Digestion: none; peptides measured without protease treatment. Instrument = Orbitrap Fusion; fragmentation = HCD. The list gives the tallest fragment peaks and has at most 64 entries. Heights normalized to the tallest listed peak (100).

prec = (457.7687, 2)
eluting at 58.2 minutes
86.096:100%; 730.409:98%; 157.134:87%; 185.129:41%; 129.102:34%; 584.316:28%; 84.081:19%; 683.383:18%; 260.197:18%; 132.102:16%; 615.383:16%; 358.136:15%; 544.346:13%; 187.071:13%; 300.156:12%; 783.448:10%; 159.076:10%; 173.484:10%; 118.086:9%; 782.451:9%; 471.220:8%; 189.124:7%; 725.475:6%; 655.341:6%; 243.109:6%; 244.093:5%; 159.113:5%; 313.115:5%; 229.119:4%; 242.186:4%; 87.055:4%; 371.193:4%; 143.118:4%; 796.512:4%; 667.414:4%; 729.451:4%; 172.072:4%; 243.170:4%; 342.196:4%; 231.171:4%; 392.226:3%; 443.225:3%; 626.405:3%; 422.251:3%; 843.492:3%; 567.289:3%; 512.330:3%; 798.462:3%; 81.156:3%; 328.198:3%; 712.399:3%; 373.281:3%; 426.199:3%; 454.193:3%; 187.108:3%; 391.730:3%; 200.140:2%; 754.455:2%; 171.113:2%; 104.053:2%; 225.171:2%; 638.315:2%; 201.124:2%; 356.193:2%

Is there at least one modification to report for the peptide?
No, none.

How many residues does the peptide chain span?
It contains 9 residues.

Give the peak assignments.
84.081 is imm K-NH3, 86.096 is imm L/I, 87.055 is imm N, 132.102 is y1, 157.134 is a2, 159.076 is internal-DA-CO, 172.072 is internal-GN, 185.129 is b2, 187.071 is internal-DA, 201.124 is internal-LD-CO, 229.119 is internal-LD, 242.186 is y2-H2O, 243.109 is internal-AGN, 243.170 is y2-NH3, 244.093 is internal-DAG, 260.197 is y2, 300.156 is b3, 356.193 is internal-AGNI, 358.136 is internal-DAGN, 371.193 is b4, 373.281 is y3, 392.226 is b8++, 422.251 is y8++, 544.346 is y5, 615.383 is y6, 638.315 is b7-NH3, 655.341 is b7, 712.399 is y7-H2O, 730.409 is y7, 843.492 is y8

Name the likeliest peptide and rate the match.
ALDAGNIKL, firm, 99%

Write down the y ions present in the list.
y1, y2, y3, y5, y6, y7 and y8.

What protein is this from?
Pre-mRNA-processing factor 40 homolog B (PRPF40B, Q6NWY9), residues 594 to 602.

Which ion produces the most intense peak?
mz=86.096; ion=imm L/I; description=the immonium ion of leucine or isoleucine